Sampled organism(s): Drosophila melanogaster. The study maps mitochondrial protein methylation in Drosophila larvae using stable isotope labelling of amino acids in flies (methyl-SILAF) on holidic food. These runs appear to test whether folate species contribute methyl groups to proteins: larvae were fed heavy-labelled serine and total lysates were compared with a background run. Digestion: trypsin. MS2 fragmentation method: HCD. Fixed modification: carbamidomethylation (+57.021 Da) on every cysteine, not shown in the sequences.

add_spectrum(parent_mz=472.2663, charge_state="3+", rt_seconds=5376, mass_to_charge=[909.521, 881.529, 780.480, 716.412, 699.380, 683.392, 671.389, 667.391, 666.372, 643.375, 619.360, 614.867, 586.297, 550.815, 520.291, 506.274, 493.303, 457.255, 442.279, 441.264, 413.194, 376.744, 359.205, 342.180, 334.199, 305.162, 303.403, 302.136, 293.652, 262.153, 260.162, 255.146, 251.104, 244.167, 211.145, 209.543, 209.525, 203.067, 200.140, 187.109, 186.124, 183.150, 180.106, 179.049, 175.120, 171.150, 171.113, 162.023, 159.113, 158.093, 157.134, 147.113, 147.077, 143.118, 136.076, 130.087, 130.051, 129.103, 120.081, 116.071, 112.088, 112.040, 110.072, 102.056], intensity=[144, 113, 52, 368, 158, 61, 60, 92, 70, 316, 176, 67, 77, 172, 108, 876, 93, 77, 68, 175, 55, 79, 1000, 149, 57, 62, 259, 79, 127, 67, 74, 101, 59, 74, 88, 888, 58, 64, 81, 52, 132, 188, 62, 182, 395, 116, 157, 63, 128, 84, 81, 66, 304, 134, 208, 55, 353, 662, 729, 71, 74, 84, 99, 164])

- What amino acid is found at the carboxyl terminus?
  R, arginine.

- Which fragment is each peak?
  102.056: a1, 112.088: imm R-17, 120.081: imm F, 130.051: b1, 158.093: y1-17, 175.120: y1, 180.106: y3^2+, 183.150: int. LP-28, 186.124: int. GK, 211.145: int. LP, 262.153: y2, 293.652: b5^2+, 342.180: y3-17, 359.205: y3, 457.255: int. GKDR, 493.303: y8^2+, 506.274: y4, 550.815: y9^2+, 586.297: b5, 614.867: y10^2+, 619.360: y5, 643.375: y11^2+, 671.389: a6, 699.380: b6, 716.412: y6, 881.529: a8, 909.521: b8

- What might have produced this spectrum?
  (+42.01)-SGKDRLPIFPSR
Probability correct: 99%
Next best: none close

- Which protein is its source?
  V-type proton ATPase subunit D 1 (Vha36-1, Q9V7D2), residues 2 to 13.

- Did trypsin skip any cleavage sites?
  Missed sites: 2, after K3 and R5.

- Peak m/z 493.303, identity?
  m/z 493.303 is identified as y8^2+, representing the last 8 residues (RLPIFPSR), charge 2+.

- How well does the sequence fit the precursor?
  The computed m/z is 472.2649; the error is therefore +3.0 ppm.